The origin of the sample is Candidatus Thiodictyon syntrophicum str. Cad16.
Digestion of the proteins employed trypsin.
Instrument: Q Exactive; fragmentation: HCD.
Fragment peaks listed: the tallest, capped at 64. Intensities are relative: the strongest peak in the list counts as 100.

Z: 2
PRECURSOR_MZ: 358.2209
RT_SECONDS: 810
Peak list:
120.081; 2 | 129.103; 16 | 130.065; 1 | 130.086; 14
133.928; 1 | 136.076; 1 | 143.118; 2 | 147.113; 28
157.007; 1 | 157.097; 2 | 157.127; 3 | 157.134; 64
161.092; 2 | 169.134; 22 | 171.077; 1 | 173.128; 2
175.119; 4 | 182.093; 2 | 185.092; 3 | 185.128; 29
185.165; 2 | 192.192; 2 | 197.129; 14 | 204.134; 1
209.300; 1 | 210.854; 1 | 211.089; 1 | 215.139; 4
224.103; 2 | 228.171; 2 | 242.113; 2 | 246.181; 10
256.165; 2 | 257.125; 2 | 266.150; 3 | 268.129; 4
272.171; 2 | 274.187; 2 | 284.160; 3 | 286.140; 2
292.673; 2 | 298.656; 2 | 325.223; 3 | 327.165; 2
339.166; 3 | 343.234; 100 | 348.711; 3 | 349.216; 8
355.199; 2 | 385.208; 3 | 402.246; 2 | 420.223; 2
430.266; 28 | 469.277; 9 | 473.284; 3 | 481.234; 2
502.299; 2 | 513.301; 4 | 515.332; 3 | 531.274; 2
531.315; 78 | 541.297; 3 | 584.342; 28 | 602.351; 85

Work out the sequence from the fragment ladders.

The precursor m/z of 358.2209 at charge 2+ translates to a neutral mass of 714.427 Da.

y series, read from the C-terminus, beginning at water plus a proton (19.018):
y1 147.113: +128.095 = K
y2 246.181: +99.068 = V
y3 343.234: +97.053 = P
y4 430.266: +87.032 = S
y5 531.315: +101.049 = T
y6 602.351: +71.036 = A
From: last y ion; to: whole peptide (MH+); difference: 113.08 = L/I

Peptide matched to the spectrum: LATSPVK, computed mass 714.428 Da. Note that the steps do not separate L from I.

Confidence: firm, 99%
Matched peaks: y1-18 (129.103); y1-17 (130.086); y1 (147.113); internal SP-28 (157.097); a2 (157.134); internal PV-28 (169.134); internal SP (185.092); b2 (185.128); internal PV (197.129); y2-18 (228.171); y2 (246.181); internal SPV-18 (266.150); internal TSP-18 (268.129); internal SPV (284.160); internal TSP (286.140); y6-18(2+) (292.673); y3-18 (325.223); y3 (343.234); prec-18(2+) (349.216); b4-18 (355.199); internal TSPV (385.208); y4 (430.266); y5-18 (513.301); y5 (531.315); y6-18 (584.342); y6 (602.351)